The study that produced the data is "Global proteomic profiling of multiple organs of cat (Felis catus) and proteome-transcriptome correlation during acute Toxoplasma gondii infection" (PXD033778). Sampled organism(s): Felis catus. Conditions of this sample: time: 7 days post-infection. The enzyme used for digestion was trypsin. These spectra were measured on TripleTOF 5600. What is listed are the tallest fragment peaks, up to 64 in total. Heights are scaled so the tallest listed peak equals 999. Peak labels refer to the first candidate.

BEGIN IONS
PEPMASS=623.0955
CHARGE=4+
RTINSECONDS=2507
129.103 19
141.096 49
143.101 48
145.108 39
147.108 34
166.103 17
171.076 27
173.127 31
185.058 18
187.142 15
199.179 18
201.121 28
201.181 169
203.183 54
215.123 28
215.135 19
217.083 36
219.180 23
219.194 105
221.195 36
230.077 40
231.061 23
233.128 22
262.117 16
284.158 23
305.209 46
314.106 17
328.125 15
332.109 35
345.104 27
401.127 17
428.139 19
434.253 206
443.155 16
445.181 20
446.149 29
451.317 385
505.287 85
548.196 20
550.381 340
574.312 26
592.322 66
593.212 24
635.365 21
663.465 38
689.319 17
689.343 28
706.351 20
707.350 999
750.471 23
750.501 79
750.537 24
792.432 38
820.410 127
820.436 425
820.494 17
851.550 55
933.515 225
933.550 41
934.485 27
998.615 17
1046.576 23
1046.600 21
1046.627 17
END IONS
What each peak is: {"707.350": "b4", "820.436": "b5", "451.317": "y1", "550.381": "y2", "933.515": "b6", "434.253": "b1", "505.287": "b2", "750.501": "y4", "592.322": "b3", "851.550": "y5", "305.209": "intact tag", "230.077": "internal DN", "663.465": "y3", "792.432": "a5", "217.083": "internal TD", "332.109": "internal TDD", "173.127": "internal SI-28", "446.149": "internal TDDN", "201.121": "internal SI", "689.343": "b4-18", "345.104": "internal DDN", "574.312": "b3-18", "231.061": "internal DD", "1046.600": "b7", "998.615": "y6", "262.117": "internal NF"}
Call: [iTRAQ8plex]-EASDIILTDDNFTSIVK[iTRAQ8plex] [99%]
Molecular formula: C96[13C]14H181N25[15N]2O37; Monoisotopic mass: 2488.3522 Da; Share of listed intensity explained: 72%; Bond coverage: 13 of 16; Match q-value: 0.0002; Precursor neutral mass: 2488.353 Da; Stretches of unproven order: T8-N11